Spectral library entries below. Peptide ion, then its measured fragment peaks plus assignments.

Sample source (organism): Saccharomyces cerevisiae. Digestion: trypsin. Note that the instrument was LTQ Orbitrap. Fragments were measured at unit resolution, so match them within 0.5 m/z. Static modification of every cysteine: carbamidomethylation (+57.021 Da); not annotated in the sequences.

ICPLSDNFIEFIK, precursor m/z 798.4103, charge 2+
274.20; 8 b2,
371.21; 3 b3,
407.39; 3 y3,
536.25; 3 y4,
538.46; 2,
587.28; 3,
620.32; 6,
621.52; 3,
649.63; 2,
653.26; 5,
661.94; 78 y11(2+),
683.36; 2,
684.47; 2,
685.55; 5,
696.00; 3,
720.57; 3,
724.30; 3,
730.84; 3,
731.60; 5,
732.72; 3,
733.57; 4,
742.04; 8 y12(2+),
743.52; 2,
762.72; 4,
771.81; 4,
772.42; 20 a7,
773.39; 5,
776.22; 2,
779.22; 3,
780.44; 16,
785.82; 8,
786.62; 4,
788.88; 11,
789.65; 4,
823.36; 6,
827.22; 3,
828.25; 2,
835.99; 4,
847.51; 2,
885.33; 3,
886.16; 5,
892.43; 7,
893.35; 3,
894.61; 5,
910.61; 4 y7,
922.22; 2,
942.44; 8,
946.85; 7,
957.11; 3,
1007.48; 3 y8-H2O,
1014.88; 21,
1025.58; 5 y8,
1089.58; 4,
1096.08; 37,
1096.86; 37,
1112.65; 11 y9,
1120.79; 6,
1189.43; 2,
1204.73; 3,
1220.25; 2,
1291.60; 6,
1322.71; 100 y11,
1448.57; 4,
1449.78; 10 b12
Estimated probability: 0.99